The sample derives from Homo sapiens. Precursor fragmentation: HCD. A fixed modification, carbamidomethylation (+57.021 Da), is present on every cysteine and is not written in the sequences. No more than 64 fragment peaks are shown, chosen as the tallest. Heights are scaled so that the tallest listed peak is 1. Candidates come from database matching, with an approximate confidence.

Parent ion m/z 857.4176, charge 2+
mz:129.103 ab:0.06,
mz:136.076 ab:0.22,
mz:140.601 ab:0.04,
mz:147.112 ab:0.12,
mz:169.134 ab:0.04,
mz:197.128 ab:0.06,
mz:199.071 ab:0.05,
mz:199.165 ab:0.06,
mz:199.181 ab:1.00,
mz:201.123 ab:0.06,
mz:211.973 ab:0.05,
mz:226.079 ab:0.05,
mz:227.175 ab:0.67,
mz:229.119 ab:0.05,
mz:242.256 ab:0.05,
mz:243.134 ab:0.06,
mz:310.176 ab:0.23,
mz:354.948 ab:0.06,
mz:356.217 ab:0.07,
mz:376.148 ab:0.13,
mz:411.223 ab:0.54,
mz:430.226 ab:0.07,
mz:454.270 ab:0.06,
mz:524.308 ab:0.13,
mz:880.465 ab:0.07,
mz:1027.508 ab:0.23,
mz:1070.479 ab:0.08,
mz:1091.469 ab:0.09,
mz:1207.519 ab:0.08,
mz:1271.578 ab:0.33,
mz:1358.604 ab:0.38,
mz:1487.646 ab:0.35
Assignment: LLESDEM(ox)ENLLTYK
Confidence in the match: very strong
Modified residues: oxidation on M7 | Error: +1.6 ppm | Explained intensity: 81%
Peak annotations: y(1) (147.112), y(2) (310.176), y(3) (411.223), y(4) (524.308), y(7) (880.465), y(8) (1027.508), y(10) (1271.578), y(11) (1358.604), y(12) (1487.646), b(2) (227.175), b(3) (356.217), y(1)-H2O (129.103), a(2) (199.181), int LE (243.134), imm. Y (136.076)